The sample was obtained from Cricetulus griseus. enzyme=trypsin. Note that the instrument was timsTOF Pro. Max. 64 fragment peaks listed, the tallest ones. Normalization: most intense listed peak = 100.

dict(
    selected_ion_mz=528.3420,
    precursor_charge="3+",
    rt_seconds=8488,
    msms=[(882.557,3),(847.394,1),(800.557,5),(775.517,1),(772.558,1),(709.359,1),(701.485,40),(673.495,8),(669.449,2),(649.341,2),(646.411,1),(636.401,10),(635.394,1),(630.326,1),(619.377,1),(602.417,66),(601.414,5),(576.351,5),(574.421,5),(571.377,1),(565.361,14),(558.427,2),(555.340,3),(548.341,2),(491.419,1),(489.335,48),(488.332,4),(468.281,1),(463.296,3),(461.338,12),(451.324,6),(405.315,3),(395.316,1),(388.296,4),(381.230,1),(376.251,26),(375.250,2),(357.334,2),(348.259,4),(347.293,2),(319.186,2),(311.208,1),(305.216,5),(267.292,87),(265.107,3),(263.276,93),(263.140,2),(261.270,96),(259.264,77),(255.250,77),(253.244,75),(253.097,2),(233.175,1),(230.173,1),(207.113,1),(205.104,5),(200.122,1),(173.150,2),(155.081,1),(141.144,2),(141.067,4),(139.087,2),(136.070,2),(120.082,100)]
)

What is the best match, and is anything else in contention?
[+304.2071]-AILVVFANK[+304.2071]
Chance of being right: 99%
Competing matches: none

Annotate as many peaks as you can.
120.082 -> immonium F, 305.216 -> cleaved tag, 348.259 -> a1, 376.251 -> b1, 451.324 -> y1, 461.338 -> a2, 489.335 -> b2, 548.341 -> y2-NH3, 565.361 -> y2, 574.421 -> a3, 602.417 -> b3, 619.377 -> y3-NH3, 636.401 -> y3, 673.495 -> a4, 701.485 -> b4, 772.558 -> a5, 800.557 -> b5

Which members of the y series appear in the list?
y1, y2 and y3.

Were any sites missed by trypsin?
None were missed.